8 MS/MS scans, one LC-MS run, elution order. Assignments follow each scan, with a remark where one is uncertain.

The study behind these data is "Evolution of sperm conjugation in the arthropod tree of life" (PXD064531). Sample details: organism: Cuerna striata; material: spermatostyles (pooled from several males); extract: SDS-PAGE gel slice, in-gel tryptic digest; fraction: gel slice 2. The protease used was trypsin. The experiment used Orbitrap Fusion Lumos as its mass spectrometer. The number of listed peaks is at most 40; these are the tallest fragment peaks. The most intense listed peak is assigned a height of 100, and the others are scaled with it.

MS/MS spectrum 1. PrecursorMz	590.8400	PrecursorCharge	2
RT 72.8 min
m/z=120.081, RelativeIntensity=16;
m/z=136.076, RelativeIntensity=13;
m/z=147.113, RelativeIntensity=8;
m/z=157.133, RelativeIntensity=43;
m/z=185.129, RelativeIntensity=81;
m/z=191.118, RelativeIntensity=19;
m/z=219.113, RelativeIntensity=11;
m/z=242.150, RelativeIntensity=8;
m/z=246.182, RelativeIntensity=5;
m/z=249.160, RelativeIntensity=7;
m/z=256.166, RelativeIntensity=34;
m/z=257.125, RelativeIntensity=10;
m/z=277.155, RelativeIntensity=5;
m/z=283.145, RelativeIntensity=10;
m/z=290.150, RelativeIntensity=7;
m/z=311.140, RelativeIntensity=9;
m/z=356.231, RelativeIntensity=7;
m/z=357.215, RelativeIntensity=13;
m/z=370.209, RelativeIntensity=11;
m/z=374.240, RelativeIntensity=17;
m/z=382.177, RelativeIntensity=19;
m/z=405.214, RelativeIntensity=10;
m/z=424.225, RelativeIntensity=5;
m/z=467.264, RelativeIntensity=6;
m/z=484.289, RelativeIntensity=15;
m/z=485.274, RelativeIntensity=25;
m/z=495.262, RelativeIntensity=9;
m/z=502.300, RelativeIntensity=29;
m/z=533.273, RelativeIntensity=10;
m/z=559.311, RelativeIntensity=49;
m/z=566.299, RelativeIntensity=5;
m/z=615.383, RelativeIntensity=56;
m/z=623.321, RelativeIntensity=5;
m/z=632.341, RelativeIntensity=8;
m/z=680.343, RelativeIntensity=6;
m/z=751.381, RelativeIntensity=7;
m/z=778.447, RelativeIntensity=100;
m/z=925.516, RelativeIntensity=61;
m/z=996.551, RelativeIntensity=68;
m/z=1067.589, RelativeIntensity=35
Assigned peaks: {"120.081": "immonium F", "136.076": "immonium Y", "147.113": "y1", "157.133": "a2", "185.129": "b2", "191.118": "internal AF-28", "219.113": "internal AF", "242.150": "internal IQ", "246.182": "y2", "249.160": "internal YI-28", "256.166": "b3", "257.125": "internal QQ", "277.155": "internal YI", "283.145": "internal FY-28", "290.150": "internal AAF", "311.140": "internal FY", "356.231": "y3-18", "357.215": "y3-17", "370.209": "internal IQQ", "374.240": "y3", "382.177": "internal AFY", "405.214": "internal YIQ", "424.225": "internal FYI", "484.289": "y4-18", "485.274": "y4-17", "495.262": "internal AFYI", "502.300": "y4", "533.273": "internal YIQQ", "566.299": "b5", "615.383": "y5", "778.447": "y6", "925.516": "y7", "996.551": "y8", "1067.589": "y9"}
Candidate: LAAFYIQQVK - 99%
Formula: C57H89N13O14 | Calculated monoisotopic mass: 1179.6652 Da | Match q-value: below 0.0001

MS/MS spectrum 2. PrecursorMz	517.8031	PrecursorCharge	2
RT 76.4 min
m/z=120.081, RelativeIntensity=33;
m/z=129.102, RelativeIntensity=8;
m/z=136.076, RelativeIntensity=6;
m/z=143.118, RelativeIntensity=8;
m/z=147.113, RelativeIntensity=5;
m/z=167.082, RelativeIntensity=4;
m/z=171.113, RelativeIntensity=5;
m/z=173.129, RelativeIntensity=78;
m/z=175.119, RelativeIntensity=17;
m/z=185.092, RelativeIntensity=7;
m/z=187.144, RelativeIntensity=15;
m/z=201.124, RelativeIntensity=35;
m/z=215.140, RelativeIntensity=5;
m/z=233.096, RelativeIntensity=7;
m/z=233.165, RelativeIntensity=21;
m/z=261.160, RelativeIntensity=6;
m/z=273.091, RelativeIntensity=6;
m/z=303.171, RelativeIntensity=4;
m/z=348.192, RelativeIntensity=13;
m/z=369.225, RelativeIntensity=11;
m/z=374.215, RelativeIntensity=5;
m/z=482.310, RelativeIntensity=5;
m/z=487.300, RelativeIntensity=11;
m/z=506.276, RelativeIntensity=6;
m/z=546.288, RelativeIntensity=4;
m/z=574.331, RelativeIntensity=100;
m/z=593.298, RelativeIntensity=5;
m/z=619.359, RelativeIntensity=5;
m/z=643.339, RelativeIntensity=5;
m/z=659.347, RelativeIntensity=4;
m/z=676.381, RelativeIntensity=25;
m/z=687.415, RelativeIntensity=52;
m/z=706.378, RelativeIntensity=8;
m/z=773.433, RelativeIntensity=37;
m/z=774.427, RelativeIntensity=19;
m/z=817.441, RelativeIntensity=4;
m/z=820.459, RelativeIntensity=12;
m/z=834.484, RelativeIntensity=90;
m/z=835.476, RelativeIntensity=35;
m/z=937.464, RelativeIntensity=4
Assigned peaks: {"120.081": "immonium F", "173.129": "a2", "175.119": "y1", "201.124": "b2", "233.165": "internal IF-28", "261.160": "internal IF", "348.192": "b3", "374.215": "y3", "487.300": "y4", "574.331": "y5", "687.415": "y6", "834.484": "y7"}
Candidate: SIFISLQAR - 99%
Formula: C47H79N13O13 | Calculated monoisotopic mass: 1033.5920 Da | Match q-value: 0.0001

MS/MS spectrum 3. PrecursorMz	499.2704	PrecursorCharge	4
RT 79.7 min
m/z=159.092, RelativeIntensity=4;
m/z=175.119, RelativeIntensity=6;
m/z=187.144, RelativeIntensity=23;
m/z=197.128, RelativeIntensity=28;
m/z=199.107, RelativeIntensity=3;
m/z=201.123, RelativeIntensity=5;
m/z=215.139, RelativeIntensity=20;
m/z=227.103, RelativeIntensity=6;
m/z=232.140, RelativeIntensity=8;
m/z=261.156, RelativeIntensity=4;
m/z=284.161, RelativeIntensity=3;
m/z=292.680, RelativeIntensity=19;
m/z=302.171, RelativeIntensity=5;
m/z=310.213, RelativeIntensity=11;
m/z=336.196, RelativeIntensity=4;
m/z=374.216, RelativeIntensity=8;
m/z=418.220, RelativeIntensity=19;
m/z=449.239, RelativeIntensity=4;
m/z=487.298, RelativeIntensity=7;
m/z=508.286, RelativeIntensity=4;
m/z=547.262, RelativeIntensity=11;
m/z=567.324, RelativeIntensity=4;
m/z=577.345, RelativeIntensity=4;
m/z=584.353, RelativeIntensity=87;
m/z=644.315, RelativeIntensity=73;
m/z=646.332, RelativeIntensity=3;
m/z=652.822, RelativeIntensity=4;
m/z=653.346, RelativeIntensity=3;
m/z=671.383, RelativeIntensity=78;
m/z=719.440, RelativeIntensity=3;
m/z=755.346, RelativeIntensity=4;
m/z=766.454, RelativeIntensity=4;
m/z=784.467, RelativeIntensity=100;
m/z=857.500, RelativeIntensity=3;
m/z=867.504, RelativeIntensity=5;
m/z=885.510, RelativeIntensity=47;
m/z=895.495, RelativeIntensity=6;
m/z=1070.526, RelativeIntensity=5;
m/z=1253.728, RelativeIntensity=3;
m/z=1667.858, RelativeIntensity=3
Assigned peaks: {"159.092": "immonium W", "577.345": "b5", "644.315": "y11-17^2", "652.822": "y11^2", "1070.526": "y9", "1667.858": "y14"}
Candidate: LNVHLIPHTHDDVGWLK - 60%; INVHLIPHTHDDVGWLK - 30%

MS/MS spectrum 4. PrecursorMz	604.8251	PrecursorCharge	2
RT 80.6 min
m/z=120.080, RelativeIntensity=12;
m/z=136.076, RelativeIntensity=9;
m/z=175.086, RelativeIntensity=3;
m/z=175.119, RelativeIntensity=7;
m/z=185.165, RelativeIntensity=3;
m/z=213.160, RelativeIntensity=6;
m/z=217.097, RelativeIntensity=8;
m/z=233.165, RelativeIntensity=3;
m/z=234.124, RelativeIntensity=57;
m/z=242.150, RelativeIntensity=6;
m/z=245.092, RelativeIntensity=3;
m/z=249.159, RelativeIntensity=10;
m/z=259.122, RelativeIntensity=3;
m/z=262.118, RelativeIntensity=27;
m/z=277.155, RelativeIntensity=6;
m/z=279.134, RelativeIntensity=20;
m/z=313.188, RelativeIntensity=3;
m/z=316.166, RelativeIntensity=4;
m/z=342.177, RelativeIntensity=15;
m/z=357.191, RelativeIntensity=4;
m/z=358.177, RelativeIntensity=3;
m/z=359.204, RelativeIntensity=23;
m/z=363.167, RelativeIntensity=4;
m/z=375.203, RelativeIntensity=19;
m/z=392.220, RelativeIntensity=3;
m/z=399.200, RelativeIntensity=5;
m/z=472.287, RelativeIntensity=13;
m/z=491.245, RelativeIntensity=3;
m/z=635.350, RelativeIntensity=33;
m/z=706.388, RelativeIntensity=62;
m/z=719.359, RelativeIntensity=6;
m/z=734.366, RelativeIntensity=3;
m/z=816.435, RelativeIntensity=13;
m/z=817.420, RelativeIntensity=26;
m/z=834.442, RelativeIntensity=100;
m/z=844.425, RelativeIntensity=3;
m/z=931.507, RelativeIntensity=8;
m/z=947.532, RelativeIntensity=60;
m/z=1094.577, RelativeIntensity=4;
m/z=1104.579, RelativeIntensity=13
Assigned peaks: {"120.080": "immonium F", "136.076": "immonium Y", "175.119": "y1", "234.124": "a2", "242.150": "internal IQ", "245.092": "b2-17", "249.159": "internal YL-28", "262.118": "b2", "277.155": "internal YL", "313.188": "internal IQA", "342.177": "y3-17", "357.191": "b3-18", "358.177": "b3-17", "359.204": "y3", "363.167": "internal QAY", "375.203": "b3", "472.287": "y4", "635.350": "y5", "706.388": "y6", "816.435": "y7-18", "817.420": "y7-17", "834.442": "y7", "947.532": "y8"}
Candidate: NFIQAYLPSR - 99%
Formula: C56H85N15O15 | Calculated monoisotopic mass: 1207.6350 Da | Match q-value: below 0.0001

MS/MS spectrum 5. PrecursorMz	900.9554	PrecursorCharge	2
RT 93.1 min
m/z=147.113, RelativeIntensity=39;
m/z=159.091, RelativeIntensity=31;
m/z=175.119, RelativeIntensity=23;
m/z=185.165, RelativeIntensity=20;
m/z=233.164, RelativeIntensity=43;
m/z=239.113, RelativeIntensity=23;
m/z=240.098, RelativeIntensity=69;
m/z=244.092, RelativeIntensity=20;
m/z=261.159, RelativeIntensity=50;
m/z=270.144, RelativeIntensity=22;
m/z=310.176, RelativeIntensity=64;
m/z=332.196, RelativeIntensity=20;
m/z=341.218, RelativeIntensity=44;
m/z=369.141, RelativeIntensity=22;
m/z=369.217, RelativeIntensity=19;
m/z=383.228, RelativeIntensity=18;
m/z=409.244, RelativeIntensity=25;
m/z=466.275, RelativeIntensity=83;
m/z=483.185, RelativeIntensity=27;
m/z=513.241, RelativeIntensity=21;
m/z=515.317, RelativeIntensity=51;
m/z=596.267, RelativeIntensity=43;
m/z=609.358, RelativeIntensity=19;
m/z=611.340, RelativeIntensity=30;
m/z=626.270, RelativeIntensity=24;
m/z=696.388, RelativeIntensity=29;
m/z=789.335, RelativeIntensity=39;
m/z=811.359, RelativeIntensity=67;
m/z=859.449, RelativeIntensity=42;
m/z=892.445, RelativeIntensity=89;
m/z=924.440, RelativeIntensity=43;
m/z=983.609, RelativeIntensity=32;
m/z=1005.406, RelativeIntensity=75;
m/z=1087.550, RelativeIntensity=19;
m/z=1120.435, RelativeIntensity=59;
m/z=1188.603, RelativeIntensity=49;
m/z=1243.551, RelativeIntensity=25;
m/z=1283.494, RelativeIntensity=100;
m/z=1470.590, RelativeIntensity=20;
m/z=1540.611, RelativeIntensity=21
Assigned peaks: {"147.113": "y1", "239.113": "b2-18", "240.098": "b2-17", "244.092": "internal EN", "310.176": "y2", "369.141": "b3-17", "409.244": "y3", "483.185": "b4-17", "596.267": "b5-17", "609.358": "y5", "696.388": "y6", "811.359": "b7-18", "859.449": "y7", "892.445": "p-17^2", "924.440": "b8-18", "1087.550": "y9", "1188.603": "y10"}
Candidate: QQENLTDIYSSLVYK - 99%
Formula: C80H125N19O28 | Calculated monoisotopic mass: 1799.8941 Da | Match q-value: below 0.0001

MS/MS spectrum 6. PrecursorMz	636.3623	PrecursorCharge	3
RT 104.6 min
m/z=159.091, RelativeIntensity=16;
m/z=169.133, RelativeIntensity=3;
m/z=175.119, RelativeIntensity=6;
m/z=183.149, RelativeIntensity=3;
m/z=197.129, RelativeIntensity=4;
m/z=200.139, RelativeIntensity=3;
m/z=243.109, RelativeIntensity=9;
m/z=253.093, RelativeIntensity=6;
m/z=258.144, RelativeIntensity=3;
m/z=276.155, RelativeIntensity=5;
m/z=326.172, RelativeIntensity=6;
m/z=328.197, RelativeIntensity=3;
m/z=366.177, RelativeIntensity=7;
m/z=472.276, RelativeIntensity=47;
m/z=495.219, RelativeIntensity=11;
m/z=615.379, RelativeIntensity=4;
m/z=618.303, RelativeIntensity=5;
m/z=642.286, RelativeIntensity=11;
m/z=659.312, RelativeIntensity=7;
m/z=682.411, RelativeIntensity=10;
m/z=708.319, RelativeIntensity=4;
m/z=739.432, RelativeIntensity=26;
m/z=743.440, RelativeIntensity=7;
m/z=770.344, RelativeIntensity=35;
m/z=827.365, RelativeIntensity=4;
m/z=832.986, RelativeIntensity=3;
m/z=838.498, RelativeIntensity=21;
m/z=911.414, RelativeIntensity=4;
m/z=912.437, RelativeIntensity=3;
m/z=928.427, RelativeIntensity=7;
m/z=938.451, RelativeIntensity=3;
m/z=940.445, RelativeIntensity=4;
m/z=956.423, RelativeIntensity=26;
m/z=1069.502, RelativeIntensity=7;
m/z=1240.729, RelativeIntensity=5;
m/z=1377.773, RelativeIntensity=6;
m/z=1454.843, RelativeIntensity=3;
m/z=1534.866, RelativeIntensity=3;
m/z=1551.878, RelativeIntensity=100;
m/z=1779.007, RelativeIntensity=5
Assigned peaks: {"175.119": "y1", "243.109": "b3", "615.379": "y5", "743.440": "y6", "832.986": "y14^2", "1240.729": "y10", "1454.843": "y12", "1534.866": "y13-17", "1551.878": "y13", "1779.007": "y15"}
Candidate: GANLPVDRDLIQVLLDR - 99%
Formula: C83H143N25O26 | Calculated monoisotopic mass: 1906.0636 Da | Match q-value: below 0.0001
Probable second peptide in the scan: DHLEFQWLVGPIPVEK (3+, m/z 636.34): b2 253.093, y2 276.155, b3 366.177, y4 472.276, b4 495.219, b5 642.286, y6 682.411, y7 739.432, b6 770.344, y8 838.498, b7 956.423, b8 1069.502

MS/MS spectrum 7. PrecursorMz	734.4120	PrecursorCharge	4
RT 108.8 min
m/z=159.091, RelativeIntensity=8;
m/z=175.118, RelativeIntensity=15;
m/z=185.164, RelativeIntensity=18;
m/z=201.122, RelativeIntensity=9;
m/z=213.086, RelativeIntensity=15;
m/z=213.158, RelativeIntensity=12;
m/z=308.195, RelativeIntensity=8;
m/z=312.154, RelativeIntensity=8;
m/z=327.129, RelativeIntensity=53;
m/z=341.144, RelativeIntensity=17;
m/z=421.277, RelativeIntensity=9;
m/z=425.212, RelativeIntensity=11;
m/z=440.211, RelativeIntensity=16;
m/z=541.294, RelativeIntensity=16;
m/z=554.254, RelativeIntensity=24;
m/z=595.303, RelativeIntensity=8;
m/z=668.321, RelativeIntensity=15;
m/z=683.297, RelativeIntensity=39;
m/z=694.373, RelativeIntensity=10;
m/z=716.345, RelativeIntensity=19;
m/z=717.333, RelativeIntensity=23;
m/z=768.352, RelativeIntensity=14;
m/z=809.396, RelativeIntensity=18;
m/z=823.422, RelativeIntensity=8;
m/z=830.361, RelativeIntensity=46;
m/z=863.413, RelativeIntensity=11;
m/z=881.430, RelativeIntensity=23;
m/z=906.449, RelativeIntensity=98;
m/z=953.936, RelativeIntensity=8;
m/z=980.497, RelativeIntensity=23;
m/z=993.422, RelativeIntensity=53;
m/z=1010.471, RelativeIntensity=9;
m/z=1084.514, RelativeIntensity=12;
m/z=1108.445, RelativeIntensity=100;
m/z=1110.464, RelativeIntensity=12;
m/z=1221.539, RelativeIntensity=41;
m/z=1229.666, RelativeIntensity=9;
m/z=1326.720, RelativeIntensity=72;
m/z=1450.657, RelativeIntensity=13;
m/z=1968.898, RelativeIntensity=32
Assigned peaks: {"308.195": "internal PPL", "312.154": "internal PDV", "421.277": "internal PPLL", "595.303": "y5", "694.373": "y6", "809.396": "y7", "881.430": "b7-18", "906.449": "y8", "1010.471": "b8-17", "1084.514": "b9", "1229.666": "y11", "1326.720": "y12"}
Candidate: LKTETYYQGILGLKPPLLPDVFATEK - 90%
Formula: C139H220N30O39 | Calculated monoisotopic mass: 2933.6154 Da | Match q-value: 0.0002
Probable second peptide in the scan: VIAEQPENVIDYFEEYSR (3+, m/z 734.35): y1 175.118, b2 213.158, y3 425.212, b5 541.294, y4 554.254, y5 683.297, y6 830.361, b9 980.497, y7 993.422, y8 1108.445

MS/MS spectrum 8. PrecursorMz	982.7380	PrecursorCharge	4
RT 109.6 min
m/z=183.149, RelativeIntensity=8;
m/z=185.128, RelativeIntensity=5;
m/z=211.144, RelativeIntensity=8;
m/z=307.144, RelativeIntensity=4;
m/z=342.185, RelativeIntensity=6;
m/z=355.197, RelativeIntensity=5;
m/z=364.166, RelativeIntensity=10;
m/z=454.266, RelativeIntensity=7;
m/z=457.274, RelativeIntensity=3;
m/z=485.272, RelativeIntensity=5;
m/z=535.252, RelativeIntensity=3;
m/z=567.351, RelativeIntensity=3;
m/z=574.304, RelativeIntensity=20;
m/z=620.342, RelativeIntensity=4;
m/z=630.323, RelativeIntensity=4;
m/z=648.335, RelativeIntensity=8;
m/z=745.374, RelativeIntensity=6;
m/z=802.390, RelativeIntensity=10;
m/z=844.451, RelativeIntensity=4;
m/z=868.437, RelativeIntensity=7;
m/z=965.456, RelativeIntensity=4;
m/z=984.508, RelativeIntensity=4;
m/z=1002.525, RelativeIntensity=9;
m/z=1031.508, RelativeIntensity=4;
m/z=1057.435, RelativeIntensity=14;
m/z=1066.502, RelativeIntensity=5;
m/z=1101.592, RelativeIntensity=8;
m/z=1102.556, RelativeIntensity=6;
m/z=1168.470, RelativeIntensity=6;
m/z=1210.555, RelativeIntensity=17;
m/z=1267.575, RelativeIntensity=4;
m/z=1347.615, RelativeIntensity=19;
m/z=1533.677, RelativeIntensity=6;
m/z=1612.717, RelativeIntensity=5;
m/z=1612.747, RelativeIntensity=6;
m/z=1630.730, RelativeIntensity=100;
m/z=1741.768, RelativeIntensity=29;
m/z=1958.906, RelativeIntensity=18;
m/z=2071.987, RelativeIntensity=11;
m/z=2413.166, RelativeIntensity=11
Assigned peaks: {"183.149": "internal PI-28", "185.128": "b2", "211.144": "internal PI", "307.144": "y2", "342.185": "internal PIM", "355.197": "internal PVSA", "364.166": "y3", "454.266": "internal PVSAV", "457.274": "a6", "485.272": "b6", "567.351": "internal PVSAVL", "574.304": "y5", "620.342": "a7", "630.323": "b7-18", "648.335": "b7", "802.390": "y8", "844.451": "b9", "965.456": "y9", "984.508": "b11-18", "1002.525": "b11", "1066.502": "y10", "1101.592": "b12", "1210.555": "y12", "1347.615": "y13", "1533.677": "y15", "1612.717": "y16-18", "1630.730": "y16", "1741.768": "y17-17", "1958.906": "y19", "2071.987": "y20", "2413.166": "y23"}
Candidate: ALSGGVYPVSAVLADDPIMLSIQPGEHGSTYGGNPLGC(+57.02)K - 99%
Formula: C172H271N45O56S2 | Calculated monoisotopic mass: 3926.9183 Da | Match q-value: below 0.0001